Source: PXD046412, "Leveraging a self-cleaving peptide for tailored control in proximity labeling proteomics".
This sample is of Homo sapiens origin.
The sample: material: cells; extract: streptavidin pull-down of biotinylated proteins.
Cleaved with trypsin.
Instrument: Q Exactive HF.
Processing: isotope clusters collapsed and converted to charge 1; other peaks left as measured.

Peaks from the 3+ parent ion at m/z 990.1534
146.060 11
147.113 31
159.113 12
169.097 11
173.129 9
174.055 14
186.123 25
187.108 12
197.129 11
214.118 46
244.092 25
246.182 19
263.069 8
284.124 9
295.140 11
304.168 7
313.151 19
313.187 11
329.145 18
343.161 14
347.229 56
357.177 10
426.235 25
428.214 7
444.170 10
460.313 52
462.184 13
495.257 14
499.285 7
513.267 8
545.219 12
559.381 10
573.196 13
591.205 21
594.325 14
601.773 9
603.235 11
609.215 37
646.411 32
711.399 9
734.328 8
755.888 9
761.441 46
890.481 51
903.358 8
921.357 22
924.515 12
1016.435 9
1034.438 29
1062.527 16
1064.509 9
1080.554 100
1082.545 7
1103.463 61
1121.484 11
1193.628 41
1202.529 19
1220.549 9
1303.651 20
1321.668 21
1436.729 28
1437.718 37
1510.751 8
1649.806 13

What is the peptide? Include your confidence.
ASSTDM(ox)PSQISVVNVDQLW(kyn)EDSVLTVK
Estimated confidence: 90%

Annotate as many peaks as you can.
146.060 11 unknown
147.113 31 y1
159.113 12 int SV-CO
169.097 11 int SV-H2O
173.129 9 unknown
174.055 14 unknown
186.123 25 int VN-CO
187.108 12 int SV
197.129 11 unknown
214.118 46 int VN
244.092 25 int DQ
246.182 19 y2
263.069 8 int DM(ox)
284.124 9 unknown
295.140 11 int PSQ-H2O
304.168 7 unknown
313.151 19 int PSQ
313.187 11 int VVN
329.145 18 b4-H2O
343.161 14 int VDQ
347.229 56 y3
357.177 10 int DQL
426.235 25 int PSQI
428.214 7 int VNVD
444.170 10 b5-H2O
460.313 52 y4
462.184 13 b5
495.257 14 unknown
499.285 7 unknown
513.267 8 int PSQIS
545.219 12 b6-CH4SO
559.381 10 y5
573.196 13 unknown
591.205 21 b6-H2O
594.325 14 unknown
601.773 9 unknown
603.235 11 unknown
609.215 37 b6
646.411 32 y6
711.399 9 unknown
734.328 8 unknown
755.888 9 unknown
761.441 46 y7
890.481 51 y8
903.358 8 b9-H2O
921.357 22 b9
924.515 12 unknown
1016.435 9 b10-H2O
1034.438 29 b10
1062.527 16 unknown
1064.509 9 unknown
1080.554 100 y9
1082.545 7 unknown
1103.463 61 b11-H2O
1121.484 11 b11
1193.628 41 y10
1202.529 19 b12-H2O
1220.549 9 b12
1303.651 20 unknown
1321.668 21 unknown
1436.729 28 y12
1437.718 37 unknown
1510.751 8 unknown
1649.806 13 unknown